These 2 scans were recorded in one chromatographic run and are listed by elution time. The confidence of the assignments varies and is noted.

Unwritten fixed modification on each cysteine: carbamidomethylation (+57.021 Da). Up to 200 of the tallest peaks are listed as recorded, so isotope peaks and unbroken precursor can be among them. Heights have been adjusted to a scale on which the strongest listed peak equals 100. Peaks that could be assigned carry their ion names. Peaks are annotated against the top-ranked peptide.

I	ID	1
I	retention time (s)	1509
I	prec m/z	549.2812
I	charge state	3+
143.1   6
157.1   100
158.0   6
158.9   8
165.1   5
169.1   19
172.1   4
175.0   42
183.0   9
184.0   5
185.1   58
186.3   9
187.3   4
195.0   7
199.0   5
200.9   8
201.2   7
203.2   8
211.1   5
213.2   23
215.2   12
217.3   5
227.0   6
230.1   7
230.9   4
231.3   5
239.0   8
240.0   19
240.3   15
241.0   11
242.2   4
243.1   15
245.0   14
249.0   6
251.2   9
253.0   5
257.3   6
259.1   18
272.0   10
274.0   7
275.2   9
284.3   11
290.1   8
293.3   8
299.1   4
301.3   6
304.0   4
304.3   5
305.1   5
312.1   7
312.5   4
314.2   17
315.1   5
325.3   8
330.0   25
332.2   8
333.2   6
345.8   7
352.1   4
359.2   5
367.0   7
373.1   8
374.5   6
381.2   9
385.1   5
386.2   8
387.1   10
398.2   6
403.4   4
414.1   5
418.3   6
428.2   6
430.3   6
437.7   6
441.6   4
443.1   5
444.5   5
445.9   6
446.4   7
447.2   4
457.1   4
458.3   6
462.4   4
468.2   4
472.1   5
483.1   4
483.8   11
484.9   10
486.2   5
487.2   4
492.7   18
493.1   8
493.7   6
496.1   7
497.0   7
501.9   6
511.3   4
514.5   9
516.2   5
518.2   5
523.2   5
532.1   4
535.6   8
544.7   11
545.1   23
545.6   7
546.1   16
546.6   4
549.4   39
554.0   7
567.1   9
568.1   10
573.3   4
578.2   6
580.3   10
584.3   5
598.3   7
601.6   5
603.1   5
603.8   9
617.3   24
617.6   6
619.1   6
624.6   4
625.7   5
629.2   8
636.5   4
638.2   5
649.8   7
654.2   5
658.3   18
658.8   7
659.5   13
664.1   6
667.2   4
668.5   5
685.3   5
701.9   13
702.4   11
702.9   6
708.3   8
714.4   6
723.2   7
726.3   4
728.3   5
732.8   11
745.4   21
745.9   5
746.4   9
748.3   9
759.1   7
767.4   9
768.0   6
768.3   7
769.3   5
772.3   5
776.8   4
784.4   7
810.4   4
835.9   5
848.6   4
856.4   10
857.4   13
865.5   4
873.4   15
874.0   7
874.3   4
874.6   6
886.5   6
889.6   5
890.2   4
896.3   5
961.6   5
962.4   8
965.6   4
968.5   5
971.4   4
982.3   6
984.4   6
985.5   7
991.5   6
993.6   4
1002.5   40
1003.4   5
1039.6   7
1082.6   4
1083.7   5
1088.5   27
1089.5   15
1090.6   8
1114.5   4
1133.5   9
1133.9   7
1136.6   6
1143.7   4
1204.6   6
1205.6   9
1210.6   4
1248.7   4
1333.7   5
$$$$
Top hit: not identified
Observed mass: 1644.822 Da

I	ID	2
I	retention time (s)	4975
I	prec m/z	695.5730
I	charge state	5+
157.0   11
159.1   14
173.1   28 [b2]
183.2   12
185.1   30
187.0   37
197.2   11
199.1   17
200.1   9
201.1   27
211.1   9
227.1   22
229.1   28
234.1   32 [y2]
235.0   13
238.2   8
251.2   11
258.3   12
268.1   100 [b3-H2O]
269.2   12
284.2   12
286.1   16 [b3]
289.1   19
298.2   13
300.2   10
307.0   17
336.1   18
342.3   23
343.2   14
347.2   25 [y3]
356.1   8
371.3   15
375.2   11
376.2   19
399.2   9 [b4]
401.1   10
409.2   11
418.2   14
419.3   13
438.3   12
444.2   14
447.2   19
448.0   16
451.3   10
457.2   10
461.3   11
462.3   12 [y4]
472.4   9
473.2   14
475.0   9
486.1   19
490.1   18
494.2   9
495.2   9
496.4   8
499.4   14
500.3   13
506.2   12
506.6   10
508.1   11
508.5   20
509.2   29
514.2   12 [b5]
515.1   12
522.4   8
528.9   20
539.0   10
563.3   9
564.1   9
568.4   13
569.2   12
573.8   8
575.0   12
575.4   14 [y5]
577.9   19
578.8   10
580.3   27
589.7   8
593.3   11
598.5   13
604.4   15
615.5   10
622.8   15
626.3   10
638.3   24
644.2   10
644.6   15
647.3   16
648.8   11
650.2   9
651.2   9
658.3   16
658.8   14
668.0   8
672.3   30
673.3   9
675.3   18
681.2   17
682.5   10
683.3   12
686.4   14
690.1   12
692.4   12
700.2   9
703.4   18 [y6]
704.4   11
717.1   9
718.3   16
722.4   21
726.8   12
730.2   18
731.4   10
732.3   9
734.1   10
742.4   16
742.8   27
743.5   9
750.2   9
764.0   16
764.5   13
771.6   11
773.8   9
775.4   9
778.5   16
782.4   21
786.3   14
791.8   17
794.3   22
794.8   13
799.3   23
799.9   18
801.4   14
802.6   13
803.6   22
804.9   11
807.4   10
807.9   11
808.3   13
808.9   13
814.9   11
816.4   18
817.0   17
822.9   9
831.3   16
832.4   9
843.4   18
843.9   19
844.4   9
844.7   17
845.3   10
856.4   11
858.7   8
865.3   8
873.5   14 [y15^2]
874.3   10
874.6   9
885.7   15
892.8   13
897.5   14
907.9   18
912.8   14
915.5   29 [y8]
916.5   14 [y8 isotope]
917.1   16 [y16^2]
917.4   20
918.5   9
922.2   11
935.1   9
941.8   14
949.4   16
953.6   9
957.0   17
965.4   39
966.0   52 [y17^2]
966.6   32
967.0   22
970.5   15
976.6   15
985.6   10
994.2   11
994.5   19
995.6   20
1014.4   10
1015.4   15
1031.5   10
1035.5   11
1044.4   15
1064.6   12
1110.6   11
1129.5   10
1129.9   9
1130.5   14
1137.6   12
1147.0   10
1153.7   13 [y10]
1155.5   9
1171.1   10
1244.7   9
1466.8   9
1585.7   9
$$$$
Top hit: ATILDLSCNKLTTLPSDFCGLTHLVKLDLSK
Probability: 0.98
Precursor mass error: -0.7 ppm
Observed mass: 3472.829 Da

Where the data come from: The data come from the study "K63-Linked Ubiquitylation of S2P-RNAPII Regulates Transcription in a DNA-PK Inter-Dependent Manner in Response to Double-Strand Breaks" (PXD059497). The biological material was derived from Homo sapiens. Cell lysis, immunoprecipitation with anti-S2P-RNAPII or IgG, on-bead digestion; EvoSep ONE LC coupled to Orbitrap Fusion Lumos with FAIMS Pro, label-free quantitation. The sample: strain: U2OS; material: cell lysate immunoprecipitate; treatment: neocarzinostatin; time: 30 min; antibody: S2P-RNAPII; extract: immunoprecipitation, on-bead digestion. The enzyme used for digestion was trypsin. Which instrument and fragmentation? Orbitrap Fusion Lumos and HCD. Fragments were measured at unit resolution, so match them within 0.5 m/z.